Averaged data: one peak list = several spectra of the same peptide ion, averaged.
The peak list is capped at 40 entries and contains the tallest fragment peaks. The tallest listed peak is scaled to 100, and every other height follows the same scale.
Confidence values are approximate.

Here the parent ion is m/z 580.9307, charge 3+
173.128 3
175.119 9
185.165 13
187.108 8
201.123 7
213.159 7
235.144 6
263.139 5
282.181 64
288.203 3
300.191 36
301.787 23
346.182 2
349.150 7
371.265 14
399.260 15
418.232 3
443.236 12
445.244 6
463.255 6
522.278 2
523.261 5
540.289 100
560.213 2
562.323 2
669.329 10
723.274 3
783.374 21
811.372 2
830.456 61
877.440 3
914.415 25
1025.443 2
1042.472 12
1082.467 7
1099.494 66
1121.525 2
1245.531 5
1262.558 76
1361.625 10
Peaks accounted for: 540.289 is y5, 1099.494 is y10, 282.181 is b3-H2O, 300.191 is b3, 914.415 is y8, 783.374 is y7, 399.260 is b4, 371.265 is a4, 185.165 is int(LV-CO), 443.236 is y4, 1042.472 is y9, 669.329 is y6, 175.119 is y1, 187.108 is b2, 213.159 is int(LV), 201.123 is int(SL), 1082.467 is y10-NH3, 523.261 is y5-NH3, 173.128 is int(SL-CO), 1025.443 is y9-NH3, 346.182 is y3
Putative peptide: VSLVY(+79.97)GQMNEPPGNR
Match confidence: 0.85
Not ruled out: VS(+79.97)LVYGQMNEPPGNR (0.15)
The peaks do not settle the modification site.
Mods: phosphorylation on Y5
Cleavages seen: 12 of 14
Stretches of unproven order: V1-S2, G13-N14

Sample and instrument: Sample species: Escherichia coli. Note that fragmentation was by HCD.